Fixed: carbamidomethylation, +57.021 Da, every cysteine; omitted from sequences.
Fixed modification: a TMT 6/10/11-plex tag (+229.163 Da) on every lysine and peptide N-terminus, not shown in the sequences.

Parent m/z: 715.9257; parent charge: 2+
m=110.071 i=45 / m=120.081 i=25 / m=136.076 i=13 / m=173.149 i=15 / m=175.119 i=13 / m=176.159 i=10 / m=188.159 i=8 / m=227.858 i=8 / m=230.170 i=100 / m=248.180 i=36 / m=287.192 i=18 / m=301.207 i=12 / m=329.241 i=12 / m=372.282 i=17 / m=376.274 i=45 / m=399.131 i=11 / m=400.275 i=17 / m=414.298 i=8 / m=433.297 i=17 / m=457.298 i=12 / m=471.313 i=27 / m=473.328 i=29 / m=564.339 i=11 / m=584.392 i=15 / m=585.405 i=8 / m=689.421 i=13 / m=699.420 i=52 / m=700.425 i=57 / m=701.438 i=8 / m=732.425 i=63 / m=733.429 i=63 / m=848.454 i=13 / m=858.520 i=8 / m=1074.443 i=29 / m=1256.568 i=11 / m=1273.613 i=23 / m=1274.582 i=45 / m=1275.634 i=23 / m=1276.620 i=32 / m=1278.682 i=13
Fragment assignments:
  376.274 y1 +K
  433.297 y2 +G
  564.339 y3 +M
  732.425 y5 +PA
  287.192 b1 +G
  400.275 b2 +I
  471.313 b3 +A
  584.392 b4 +L
  699.420 b5 +D
  372.282 a2
  230.170 intact tag
Putative IDs:
1. GIALDPAMGK | 99%
Modified residues: only the fixed ones | Molecular formula: C58[13C]8H113N13[15N]2O17S | Theoretical neutral mass: 1429.8369 Da | Share of listed intensity explained: 39% | Backbone bonds with an ion: 8 of 9 | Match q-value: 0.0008 | Protein: Prolow-density lipoprotein receptor-related protein 1 (LRP1, Q07954) | Residues: 327-336 | Protein's organism: Homo sapiens | Precursor neutral mass: 1429.837 Da | Order not shown by the fragments: P6-A7

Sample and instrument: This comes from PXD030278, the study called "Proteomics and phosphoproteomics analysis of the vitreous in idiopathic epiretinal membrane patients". Organism: Homo sapiens. Enzyme used for proteolysis: trypsin. Tandem mass spectra were obtained on Orbitrap Exploris 480 by means of HCD fragmentation.